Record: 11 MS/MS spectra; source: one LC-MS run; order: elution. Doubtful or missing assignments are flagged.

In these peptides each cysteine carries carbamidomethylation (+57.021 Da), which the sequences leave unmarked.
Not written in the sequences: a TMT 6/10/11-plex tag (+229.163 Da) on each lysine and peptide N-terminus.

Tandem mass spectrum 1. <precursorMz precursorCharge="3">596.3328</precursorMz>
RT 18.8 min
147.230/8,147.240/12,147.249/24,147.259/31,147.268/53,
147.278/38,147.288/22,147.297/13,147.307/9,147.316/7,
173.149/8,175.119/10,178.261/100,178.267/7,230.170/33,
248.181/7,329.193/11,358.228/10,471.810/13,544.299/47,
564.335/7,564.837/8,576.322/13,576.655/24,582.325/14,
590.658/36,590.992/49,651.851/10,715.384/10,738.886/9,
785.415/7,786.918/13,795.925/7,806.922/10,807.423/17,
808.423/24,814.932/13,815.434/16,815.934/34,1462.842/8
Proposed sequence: QAEKEEERGPR
ID confidence: 0.90
Next best: none found
Modifications: only the fixed ones
Matched intensity: 21%
Cleavages seen: 4 of 10
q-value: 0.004
Source protein: Polyribonucleotide 5'-hydroxyl-kinase Clp1 (Clp1, G3HRH9)
Precursor neutral mass: 1785.977 Da
Order not fixed by the main ion series: A2-E7, G9-P10
Annotated peaks: 175.119 is y1, 230.170 is intact tag, 329.193 is y3, 358.228 is b1, 590.658 is p-17^3, 590.992 is p-17^3 iso1, 651.851 is b7^2, 715.384 is y10^2

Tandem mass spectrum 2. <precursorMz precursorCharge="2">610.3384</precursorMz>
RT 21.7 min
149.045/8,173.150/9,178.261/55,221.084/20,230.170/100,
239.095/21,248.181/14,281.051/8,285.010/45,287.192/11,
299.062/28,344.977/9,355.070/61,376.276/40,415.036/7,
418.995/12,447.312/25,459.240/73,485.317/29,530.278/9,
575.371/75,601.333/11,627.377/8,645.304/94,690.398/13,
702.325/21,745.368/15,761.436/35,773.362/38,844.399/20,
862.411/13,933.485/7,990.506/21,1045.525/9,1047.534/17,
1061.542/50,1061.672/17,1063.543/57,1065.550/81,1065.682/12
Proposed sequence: DNQADAK
ID confidence: 0.50
Next best: DNAQDAK 0.20
Precursor neutral mass: 1218.662 Da
Annotated peaks for the leading candidate: 230.170 is intact tag, 376.276 is y1, 447.312 is y2, 459.240 is b2, 601.333 is p-18^2, 745.368 is a5, 761.436 is y5, 773.362 is b5, 844.399 is b6

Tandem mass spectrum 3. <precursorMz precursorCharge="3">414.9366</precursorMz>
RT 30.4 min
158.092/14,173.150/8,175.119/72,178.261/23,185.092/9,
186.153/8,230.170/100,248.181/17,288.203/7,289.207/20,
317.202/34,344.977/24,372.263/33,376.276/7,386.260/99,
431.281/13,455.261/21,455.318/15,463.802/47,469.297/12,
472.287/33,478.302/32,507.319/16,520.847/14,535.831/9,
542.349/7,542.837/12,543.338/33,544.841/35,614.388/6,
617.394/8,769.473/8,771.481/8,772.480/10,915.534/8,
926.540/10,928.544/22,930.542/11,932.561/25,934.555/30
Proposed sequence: SPKPSLR
ID confidence: 0.95
Next best: none found
Modifications: only the fixed ones
Matched intensity: 57%
Cleavages seen: 4 of 6
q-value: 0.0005
Precursor neutral mass: 1241.788 Da
Order not fixed by the main ion series: P2-K3, P4-S5
Annotated peaks: 158.092 is y1-17, 175.119 is y1, 185.092 is int PS, 230.170 is intact tag, 288.203 is y2, 289.207 is a1, 317.202 is b1, 386.260 is b3^2, 455.261 is y4-17, 455.318 is int PK, 463.802 is y6^2, 469.297 is b5-18^2, 472.287 is y4, 478.302 is b5^2, 542.349 is int KPS

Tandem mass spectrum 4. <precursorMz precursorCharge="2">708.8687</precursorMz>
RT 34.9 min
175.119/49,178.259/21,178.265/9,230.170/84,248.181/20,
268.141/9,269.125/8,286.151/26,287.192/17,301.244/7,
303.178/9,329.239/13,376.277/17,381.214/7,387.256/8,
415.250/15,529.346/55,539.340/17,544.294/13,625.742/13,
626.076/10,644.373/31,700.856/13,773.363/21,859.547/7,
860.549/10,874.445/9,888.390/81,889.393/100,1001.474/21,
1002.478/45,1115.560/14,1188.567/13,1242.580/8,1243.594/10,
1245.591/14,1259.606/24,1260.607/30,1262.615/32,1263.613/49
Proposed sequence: GQENDDLIQR
ID confidence: 0.99
Next best: none found
Modifications: only the fixed ones
Matched intensity: 50%
Cleavages seen: 8 of 9
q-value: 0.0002
Precursor neutral mass: 1415.723 Da
Order not fixed by the main ion series: N4-D5
Annotated peaks: 175.119 is y1, 230.170 is intact tag, 286.151 is y2-17, 287.192 is b1, 303.178 is y2, 387.256 is a2, 415.250 is b2, 529.346 is y4, 544.294 is b3, 644.373 is y5, 773.363 is b5, 888.390 is b6, 1001.474 is b7, 1002.478 is y8

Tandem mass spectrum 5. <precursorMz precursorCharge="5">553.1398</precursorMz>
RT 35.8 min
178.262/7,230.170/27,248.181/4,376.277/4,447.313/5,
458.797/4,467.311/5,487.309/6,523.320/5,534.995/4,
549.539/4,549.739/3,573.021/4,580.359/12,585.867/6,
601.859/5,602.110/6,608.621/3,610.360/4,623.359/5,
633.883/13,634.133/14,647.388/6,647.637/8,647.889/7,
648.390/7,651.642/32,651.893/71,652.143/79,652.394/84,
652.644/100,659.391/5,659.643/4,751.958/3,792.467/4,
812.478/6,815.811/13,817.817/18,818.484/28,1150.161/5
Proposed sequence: TVKEEAEKPEKEAK
ID confidence: 0.90
Next best: none found
Modifications: only the fixed ones
Matched intensity: 14%
Cleavages seen: 7 of 13
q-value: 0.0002
Precursor neutral mass: 2760.663 Da
Order not fixed by the main ion series: T1-E4, A6-E7, P9-E10, K11-E12
Annotated peaks: 230.170 is intact tag, 376.277 is y1, 447.313 is y2, 458.797 is b4^2, 467.311 is y4^2, 523.320 is b5^2, 534.995 is b8^3, 549.539 is p-18^5, 549.739 is p-17^5, 573.021 is y9^3, 580.359 is y6^2, 610.360 is b10^3, 623.359 is b7^2

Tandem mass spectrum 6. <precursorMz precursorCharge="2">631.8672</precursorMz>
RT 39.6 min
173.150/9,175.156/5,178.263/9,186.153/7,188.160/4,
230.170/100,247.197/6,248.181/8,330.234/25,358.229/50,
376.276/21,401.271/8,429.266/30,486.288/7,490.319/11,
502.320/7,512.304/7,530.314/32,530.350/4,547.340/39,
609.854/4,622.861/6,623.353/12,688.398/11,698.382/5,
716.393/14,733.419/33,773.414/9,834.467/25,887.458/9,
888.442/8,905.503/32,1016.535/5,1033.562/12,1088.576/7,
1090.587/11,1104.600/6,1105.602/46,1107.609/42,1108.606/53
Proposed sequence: QATWGNK
ID confidence: 0.99
Next best: none found
Modifications: only the fixed ones
Matched intensity: 66%
Cleavages seen: 6 of 6
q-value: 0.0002
Precursor neutral mass: 1261.720 Da
Order not fixed by the main ion series: none
Annotated peaks: 230.170 is intact tag, 330.234 is a1, 358.229 is b1, 376.276 is y1, 401.271 is a2, 429.266 is b2, 490.319 is y2, 502.320 is a3, 512.304 is b3-18, 530.314 is b3, 547.340 is y3, 622.861 is p-18^2, 623.353 is p-17^2, 688.398 is a4, 698.382 is b4-18, 716.393 is b4, 733.419 is y4, 773.414 is b5, 834.467 is y5, 887.458 is b6, 905.503 is y6

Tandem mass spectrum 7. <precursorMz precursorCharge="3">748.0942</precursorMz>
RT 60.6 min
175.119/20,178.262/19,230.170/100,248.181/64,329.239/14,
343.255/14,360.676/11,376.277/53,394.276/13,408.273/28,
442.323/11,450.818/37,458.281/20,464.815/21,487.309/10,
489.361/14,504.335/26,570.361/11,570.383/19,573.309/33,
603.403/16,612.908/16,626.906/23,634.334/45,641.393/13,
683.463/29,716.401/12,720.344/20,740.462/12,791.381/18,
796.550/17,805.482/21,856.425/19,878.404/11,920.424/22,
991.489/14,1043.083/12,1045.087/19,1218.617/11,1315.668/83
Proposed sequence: IVQLLGQNEVDYHQK
ID confidence: 0.99
Next best: none found
Modifications: only the fixed ones
Matched intensity: 30%
Cleavages seen: 8 of 14
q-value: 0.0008
Precursor neutral mass: 2241.261 Da
Order not fixed by the main ion series: G6-Y12
Annotated peaks: 230.170 is intact tag, 343.255 is b1, 376.277 is y1, 442.323 is b2, 487.309 is y2-17, 504.335 is y2, 570.383 is b3, 641.393 is y3, 683.463 is b4, 796.550 is b5

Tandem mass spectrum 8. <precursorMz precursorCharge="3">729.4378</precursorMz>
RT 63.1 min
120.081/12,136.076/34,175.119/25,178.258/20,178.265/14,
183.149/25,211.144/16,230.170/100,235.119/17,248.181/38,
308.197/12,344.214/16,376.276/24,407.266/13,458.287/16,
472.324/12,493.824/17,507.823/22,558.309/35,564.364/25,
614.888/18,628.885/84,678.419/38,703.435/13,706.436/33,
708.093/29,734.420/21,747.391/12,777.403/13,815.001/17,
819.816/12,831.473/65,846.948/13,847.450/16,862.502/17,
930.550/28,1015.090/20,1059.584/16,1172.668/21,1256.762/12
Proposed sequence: NVDKVLEVPPIVYSR
ID confidence: 0.99
Next best: none found
Modifications: only the fixed ones
Matched intensity: 65%
Cleavages seen: 9 of 14
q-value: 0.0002
Source protein: Cytosolic acyl coenzyme A thioester hydrolase (Acot7, A0A8C2LKR1)
Precursor neutral mass: 2185.292 Da
Order not fixed by the main ion series: V2-D3, P10-S14
Annotated peaks: 136.076 is immonium Y, 175.119 is y1, 183.149 is int PI-28, 211.144 is int PI, 230.170 is intact tag, 308.197 is int PPI, 344.214 is b1, 407.266 is int VPPI, 458.287 is b4^2, 507.823 is b5^2, 558.309 is b3, 564.364 is b6^2, 628.885 is b7^2, 678.419 is b8^2, 734.420 is y6, 815.001 is y12^2, 831.473 is y7, 930.550 is y8, 1059.584 is y9, 1172.668 is y10, 1256.762 is b7

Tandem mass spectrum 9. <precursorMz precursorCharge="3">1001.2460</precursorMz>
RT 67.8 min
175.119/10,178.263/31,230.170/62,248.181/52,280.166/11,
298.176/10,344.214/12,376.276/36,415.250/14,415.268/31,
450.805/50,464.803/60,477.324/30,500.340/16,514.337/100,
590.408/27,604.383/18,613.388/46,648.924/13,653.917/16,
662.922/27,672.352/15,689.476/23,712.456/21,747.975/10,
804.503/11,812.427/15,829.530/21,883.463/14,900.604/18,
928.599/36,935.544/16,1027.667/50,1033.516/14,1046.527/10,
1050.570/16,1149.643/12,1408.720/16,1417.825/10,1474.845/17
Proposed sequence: KQNVVPTVVAVGSDVDMDVLTK
ID confidence: 0.99
Next best: none found
Modifications: only the fixed ones
Matched intensity: 71%
Cleavages seen: 16 of 21
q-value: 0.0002
Precursor neutral mass: 3000.716 Da
Order not fixed by the main ion series: K1-N3, P6-T7, G12-D14
Annotated peaks: 230.170 is intact tag, 280.166 is int VPT-18, 298.176 is int VPT, 376.276 is y1, 415.268 is b3^2, 464.803 is b4^2, 477.324 is y2, 514.337 is b5^2, 590.408 is y3, 604.383 is b7-18^2, 613.388 is b7^2, 653.917 is b8-18^2, 662.922 is b8^2, 689.476 is y4, 712.456 is b9^2, 747.975 is b10^2, 804.503 is y5, 829.530 is b3, 900.604 is a4, 928.599 is b4, 935.544 is y6, 1027.667 is b5, 1050.570 is y7, 1149.643 is y8, 1408.720 is y11

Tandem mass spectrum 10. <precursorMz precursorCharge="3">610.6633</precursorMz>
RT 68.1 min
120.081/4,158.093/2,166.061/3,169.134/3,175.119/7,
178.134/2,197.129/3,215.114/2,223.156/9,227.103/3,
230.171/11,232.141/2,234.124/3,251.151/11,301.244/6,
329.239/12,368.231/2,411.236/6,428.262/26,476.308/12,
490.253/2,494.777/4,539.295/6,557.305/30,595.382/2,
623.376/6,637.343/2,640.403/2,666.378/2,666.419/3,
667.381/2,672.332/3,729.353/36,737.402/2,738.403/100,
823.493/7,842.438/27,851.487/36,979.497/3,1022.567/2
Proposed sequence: VFFDLHIGDEPVGR
ID confidence: 0.99
Next best: none found
Modifications: only the fixed ones
Matched intensity: 95%
Cleavages seen: 12 of 13
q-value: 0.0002
Source protein: Peptidyl-prolyl cis-trans isomerase (Ppib, G3H533)
Precursor neutral mass: 1828.968 Da
Order not fixed by the main ion series: P11-V12
Annotated peaks: 120.081 is immonium F, 158.093 is y1-17, 169.134 is int PV-28, 175.119 is y1, 197.129 is int PV, 215.114 is y2-17, 223.156 is int LH-28, 227.103 is int EP, 230.171 is intact tag, 232.141 is y2, 251.151 is int LH, 301.244 is a1, 329.239 is b1, 411.236 is y4-17, 428.262 is y4, 476.308 is b2, 490.253 is y9^2, 494.777 is b6^2, 539.295 is y5-18, 557.305 is y5, 595.382 is a3, 623.376 is b3, 637.343 is b9^2, 672.332 is y6, 729.353 is y7, 738.403 is b4, 823.493 is a5, 842.438 is y8, 851.487 is b5, 979.497 is y9

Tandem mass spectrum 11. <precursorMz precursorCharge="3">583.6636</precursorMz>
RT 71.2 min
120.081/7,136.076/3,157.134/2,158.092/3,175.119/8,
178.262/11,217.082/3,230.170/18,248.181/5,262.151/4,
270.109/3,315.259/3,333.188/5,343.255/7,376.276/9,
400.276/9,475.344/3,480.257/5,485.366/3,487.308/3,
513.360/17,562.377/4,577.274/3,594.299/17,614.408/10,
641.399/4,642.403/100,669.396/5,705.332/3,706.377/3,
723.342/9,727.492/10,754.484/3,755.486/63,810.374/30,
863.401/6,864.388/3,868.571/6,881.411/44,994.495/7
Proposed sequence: IGLELIASENFASR
ID confidence: 0.99
Next best: none found
Modifications: only the fixed ones
Matched intensity: 88%
Cleavages seen: 13 of 13
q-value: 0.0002
Precursor neutral mass: 1747.969 Da
Order not fixed by the main ion series: none
Annotated peaks: 120.081 is immonium F, 158.092 is y1-17, 175.119 is y1, 217.082 is int SE, 230.170 is intact tag, 262.151 is y2, 315.259 is a1, 333.188 is y3, 343.255 is b1, 400.276 is b2, 480.257 is y4, 485.366 is a3, 513.360 is b3, 577.274 is y5-17, 594.299 is y5, 614.408 is a4, 642.403 is b4, 705.332 is y6-18, 723.342 is y6, 727.492 is a5, 755.486 is b5, 810.374 is y7, 863.401 is y8-18, 864.388 is y8-17, 868.571 is b6, 881.411 is y8, 994.495 is y9

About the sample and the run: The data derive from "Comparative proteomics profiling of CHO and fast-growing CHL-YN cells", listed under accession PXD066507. The sample material stems from Cricetulus griseus. Enzyme used for proteolysis: trypsin. Acquisition: HCD on Orbitrap Fusion Lumos.